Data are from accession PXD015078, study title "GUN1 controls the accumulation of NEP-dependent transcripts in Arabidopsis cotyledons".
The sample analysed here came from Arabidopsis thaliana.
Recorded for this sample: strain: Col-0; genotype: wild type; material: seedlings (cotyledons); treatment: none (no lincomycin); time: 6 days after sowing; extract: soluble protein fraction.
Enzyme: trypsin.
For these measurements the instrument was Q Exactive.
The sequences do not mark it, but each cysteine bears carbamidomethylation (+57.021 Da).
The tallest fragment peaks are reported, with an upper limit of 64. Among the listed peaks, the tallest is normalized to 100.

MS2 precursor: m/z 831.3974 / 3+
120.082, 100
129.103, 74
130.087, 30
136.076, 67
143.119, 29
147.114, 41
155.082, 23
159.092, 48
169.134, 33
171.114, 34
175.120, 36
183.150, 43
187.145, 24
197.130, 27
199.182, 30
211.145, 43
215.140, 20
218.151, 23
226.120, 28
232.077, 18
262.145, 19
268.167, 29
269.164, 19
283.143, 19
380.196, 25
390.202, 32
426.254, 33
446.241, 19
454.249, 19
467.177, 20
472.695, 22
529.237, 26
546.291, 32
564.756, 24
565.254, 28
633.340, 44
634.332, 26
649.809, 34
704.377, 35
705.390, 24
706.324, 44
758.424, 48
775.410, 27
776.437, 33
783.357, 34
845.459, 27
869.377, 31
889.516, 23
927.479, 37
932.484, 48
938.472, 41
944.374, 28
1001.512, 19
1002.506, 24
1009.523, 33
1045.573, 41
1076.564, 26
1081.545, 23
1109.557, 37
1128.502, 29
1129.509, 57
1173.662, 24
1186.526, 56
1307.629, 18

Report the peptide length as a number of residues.
The peptide is 24 residues long.

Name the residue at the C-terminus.
K (lysine).

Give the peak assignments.
ion	m/z
y1 +K	147.114
y2 +D	262.145
y4 +GA	390.202
y6 +GV	546.291
y7 +C	706.324
y8 +Y	869.377
y10 +PY	1129.509
y10^2+	565.254
y11 +G	1186.526
y15^2+	783.357
b2 +PI	211.145
b3 +G	268.167
b4 +W	454.249
b9	927.479
b11 +PG	1081.545
y1-18	129.103
y1-17	130.087
a2	183.150
a4	426.254
internal GPQ	283.143
internal PGPQ	380.196
Imm-Y	136.076
Imm-W	159.092

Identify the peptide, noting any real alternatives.
PIGWPVGGYPGPQGPYYCGVGADK - 0.99